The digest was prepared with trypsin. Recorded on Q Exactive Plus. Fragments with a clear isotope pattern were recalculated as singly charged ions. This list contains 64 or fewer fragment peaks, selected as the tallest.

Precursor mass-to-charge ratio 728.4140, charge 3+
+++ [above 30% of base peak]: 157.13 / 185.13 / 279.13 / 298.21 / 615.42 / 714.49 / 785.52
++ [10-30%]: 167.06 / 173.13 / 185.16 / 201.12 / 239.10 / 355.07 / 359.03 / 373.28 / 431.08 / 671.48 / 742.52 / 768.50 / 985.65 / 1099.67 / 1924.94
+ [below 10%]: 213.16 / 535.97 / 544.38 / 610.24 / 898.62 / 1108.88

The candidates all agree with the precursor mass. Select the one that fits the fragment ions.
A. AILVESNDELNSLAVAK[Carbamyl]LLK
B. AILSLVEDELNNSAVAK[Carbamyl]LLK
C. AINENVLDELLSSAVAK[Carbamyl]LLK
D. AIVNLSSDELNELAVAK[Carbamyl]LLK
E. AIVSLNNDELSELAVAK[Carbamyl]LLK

Answer: A
Count the b and y ions that match: 10 for A, 7 for B, 6 for C, 7 for D and 7 for E.

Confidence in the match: good
Explained peaks: 373.28 -> y3 +LLK, 544.38 -> y4 +K[Carbamyl], 615.42 -> y5 +A, 714.49 -> y6 +V, 785.52 -> y7 +A, 898.62 -> y8 +L, 985.65 -> y9 +S, 1099.67 -> y10 +N, 185.13 -> b2 +AI, 298.21 -> b3 +L, 768.50 -> y7-17, 157.13 -> a2, 173.13 -> int SL-28, 185.16 -> int LV-28, 201.12 -> int SL, 213.16 -> int LV